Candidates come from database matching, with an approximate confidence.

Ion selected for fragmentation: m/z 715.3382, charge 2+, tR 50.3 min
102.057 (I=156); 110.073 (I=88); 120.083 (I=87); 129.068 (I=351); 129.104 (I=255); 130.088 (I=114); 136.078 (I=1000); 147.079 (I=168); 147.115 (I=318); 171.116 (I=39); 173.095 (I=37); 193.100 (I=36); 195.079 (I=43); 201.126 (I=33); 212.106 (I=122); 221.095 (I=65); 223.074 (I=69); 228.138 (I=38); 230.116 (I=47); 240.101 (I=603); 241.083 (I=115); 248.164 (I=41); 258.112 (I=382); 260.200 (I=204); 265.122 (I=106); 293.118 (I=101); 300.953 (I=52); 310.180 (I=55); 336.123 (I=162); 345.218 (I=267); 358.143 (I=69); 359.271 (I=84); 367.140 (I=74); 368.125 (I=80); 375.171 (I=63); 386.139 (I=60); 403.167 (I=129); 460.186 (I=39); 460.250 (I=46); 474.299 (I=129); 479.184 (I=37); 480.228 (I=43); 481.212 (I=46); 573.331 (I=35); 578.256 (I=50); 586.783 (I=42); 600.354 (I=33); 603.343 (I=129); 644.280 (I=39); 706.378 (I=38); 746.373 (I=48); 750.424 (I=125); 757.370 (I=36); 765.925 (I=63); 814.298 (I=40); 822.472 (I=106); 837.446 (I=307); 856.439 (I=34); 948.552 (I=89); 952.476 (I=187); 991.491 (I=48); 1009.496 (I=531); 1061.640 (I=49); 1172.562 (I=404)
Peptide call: EQYGDSFEDVLK (99%)
Formula: C63H92N14O24
Calculated monoisotopic mass: 1428.6409 Da
Precursor error: +14.6 ppm
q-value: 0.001
Protein's organism: Carnobacterium maltaromaticum
Order taken from the database: E1-Q2, S6-F7
Peak identities: 147.115 = y1 +K; 260.200 = y2 +L; 359.271 = y3 +V; 474.299 = y4 +D; 603.343 = y5 +E; 837.446 = y7 +SF; 952.476 = y8 +D; 1009.496 = y9 +G; 1172.562 = y10 +Y; 586.783 = y10^2; 258.112 = b2 +EQ; 129.104 = y1-H2O; 130.088 = y1-NH3; 991.491 = y9-H2O; 240.101 = b2-H2O; 241.083 = b2-NH3; 403.167 = b3-H2O; 460.186 = b4-H2O; 102.057 = a1; 230.116 = a2; 193.100 = internal-YG-CO; 221.095 = internal-YG; 336.123 = internal-YGD; 479.184 = internal-DSFE; 120.083 = imm F; 136.078 = imm Y
Likely co-fragmented peptide: DNHLYIVIDPTK, charge 2, m/z 714.39; its peaks: 248.164 = y2; 345.218 = y3; 367.140 = b3; 460.250 = y4; 480.228 = b4; 573.331 = y5; 948.552 = y8; 1061.640 = y9

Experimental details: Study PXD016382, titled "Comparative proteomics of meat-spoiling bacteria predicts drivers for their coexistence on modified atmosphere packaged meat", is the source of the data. Recorded for this sample: material: bacterial cells; medium: meat simulation medium; time: exponential growth phase. Proteolysis: trypsin. Acquisition details: instrument Q Exactive HF-X, fragmentation HCD.